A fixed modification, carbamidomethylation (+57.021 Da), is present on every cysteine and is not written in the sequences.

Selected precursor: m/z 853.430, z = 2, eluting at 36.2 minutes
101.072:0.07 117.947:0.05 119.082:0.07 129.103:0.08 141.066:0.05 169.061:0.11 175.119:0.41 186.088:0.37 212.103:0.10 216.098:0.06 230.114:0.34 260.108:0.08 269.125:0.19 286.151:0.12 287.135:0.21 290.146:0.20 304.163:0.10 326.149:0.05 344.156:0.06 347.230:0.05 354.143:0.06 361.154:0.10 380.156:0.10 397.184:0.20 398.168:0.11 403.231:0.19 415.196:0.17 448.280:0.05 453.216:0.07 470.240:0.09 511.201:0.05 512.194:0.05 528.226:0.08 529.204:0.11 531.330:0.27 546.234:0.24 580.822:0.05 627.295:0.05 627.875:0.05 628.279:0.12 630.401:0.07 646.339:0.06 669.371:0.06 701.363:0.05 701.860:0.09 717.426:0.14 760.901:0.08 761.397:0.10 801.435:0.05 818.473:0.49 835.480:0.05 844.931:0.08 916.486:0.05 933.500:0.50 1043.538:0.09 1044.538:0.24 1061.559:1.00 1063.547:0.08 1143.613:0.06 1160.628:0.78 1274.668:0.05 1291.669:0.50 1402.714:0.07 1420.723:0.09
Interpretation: ANTQMVQDTSVKIDR, probability 99%
PTMs: none; Elemental formula: C69H120N22O26S; Monoisotopic mass: 1704.8465 Da; Share of listed intensity explained: 80%; Bonds covered: 13 of 14; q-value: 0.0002; Organism: Clostridioides difficile; Residues the ladder does not order: A1-N2
Annotated peaks: 1061.559 -> y9 | 1160.628 -> y10 | 1291.669 -> y11 | 933.500 -> y8 | 818.473 -> y7 | 175.119 -> y1 | 186.088 -> b2 | 230.114 -> internal TQ | 531.330 -> y4 | 1044.538 -> y9-NH3 | 546.234 -> b5 | 287.135 -> b3 | 397.184 -> b4-H2O | 290.146 -> y2 | 269.125 -> b3-H2O | 403.231 -> y3 | 415.196 -> b4 | 717.426 -> y6 | 628.279 -> b6-NH3 | 529.204 -> b5-NH3 | 169.061 -> b2-NH3 | 398.168 -> b4-NH3 | 361.154 -> internal TQM | 212.103 -> internal TQ-H2O | 701.860 -> y12-NH3²⁺ | 528.226 -> b5-H2O | 260.108 -> internal QM | 630.401 -> y5 | 101.072 -> imm. Q | 646.339 -> y11²⁺ | 344.156 -> internal NTQ | 216.098 -> internal NT | 701.363 -> y12-H2O²⁺ | 627.295 -> b6-H2O | 326.149 -> internal NTQ-H2O | 580.822 -> y10²⁺

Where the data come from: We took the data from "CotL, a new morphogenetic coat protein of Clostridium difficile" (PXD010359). Source organism: Clostridioides difficile 630. Experimental condition: strain: 630; material: spores; extract: total spore proteins, urea 8 M. enzyme=trypsin. Spectra were acquired by HCD fragmentation; the instrument was Q Exactive HF.